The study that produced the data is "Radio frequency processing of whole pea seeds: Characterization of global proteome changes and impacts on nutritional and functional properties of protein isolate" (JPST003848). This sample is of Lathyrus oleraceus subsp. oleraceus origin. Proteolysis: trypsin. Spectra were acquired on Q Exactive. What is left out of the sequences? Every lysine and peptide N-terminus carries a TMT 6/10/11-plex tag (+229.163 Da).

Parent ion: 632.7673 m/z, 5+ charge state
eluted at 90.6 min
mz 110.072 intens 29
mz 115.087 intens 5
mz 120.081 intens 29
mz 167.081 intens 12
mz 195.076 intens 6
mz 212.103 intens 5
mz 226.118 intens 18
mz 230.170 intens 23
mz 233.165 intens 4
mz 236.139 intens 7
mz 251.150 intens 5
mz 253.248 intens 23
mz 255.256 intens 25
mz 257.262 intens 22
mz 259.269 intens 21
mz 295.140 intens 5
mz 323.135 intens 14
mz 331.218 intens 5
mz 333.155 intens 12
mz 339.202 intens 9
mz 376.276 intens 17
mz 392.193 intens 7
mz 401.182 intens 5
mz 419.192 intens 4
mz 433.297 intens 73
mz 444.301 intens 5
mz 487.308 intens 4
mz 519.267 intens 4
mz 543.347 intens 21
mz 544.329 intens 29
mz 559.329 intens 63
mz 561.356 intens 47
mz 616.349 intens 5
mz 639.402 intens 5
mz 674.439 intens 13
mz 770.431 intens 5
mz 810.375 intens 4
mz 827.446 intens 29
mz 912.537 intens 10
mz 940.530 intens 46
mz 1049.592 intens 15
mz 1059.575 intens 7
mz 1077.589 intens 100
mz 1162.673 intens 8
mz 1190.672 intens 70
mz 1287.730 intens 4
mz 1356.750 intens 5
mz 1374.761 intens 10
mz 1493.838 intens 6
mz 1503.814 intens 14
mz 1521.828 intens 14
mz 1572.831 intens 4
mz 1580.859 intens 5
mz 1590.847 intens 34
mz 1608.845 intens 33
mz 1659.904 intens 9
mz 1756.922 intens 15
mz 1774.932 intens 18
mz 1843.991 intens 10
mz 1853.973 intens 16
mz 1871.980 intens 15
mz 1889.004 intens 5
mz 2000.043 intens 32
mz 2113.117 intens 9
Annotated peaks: 1077.589 b8; 433.297 y2; 1190.672 b9; 559.329 b3; 561.356 y3; 940.530 b7; 1590.847 b13; 2000.043 b17; 827.446 b6; 120.081 immonium F; 544.329 y3-NH3; 110.072 immonium H; 230.170 tag ion; 543.347 y3-H2O; 226.118 PQ internal; 1774.932 b15; 376.276 y1; 1853.973 b16-H2O; 1049.592 a8; 1871.980 b16; 1756.922 b15-H2O; 1503.814 b12-H2O; 1521.828 b12; 674.439 y4; 167.081 S[Dehydrated]P internal; 1374.761 b11; 1843.991 a16; 912.537 a7; 2113.117 b18; 339.202 PQL internal; 1162.673 a9; 1059.575 b8-H2O; 1493.838 a12; 770.431 b5; 1356.750 b11-H2O; 401.182 PSFS[Dehydrated] internal; 331.218 b1; 251.150 LH internal; 212.103 PN internal; 444.301 b2; 519.267 PNGLH internal; 1287.730 b10; 1572.831 b13-H2O
Likeliest peptide: TIDPNGLHLPSFS[Dehydrated]PSPQLIFIIQGK (low) / TIDPNGLHLPSFSPS[Dehydrated]PQLIFIIQGK (very low)
The peaks do not settle the modification site.
Observed mass: 3158.800 Da